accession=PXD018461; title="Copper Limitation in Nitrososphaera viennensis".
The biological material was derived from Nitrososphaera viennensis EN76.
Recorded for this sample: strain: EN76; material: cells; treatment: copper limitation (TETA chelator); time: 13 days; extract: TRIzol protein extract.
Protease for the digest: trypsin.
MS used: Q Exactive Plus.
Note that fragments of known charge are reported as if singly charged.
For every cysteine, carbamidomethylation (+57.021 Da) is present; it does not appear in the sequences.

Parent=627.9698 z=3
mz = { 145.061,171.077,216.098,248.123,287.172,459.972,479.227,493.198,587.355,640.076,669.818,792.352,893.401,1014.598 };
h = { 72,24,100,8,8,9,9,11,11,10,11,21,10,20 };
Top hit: SGAVMVVHAHGDNTDMLK
Confidence: low, 60%
Could also be: n/a
Identified fragments: 893.40 y8+, 145.06 b2+, 216.10 b3+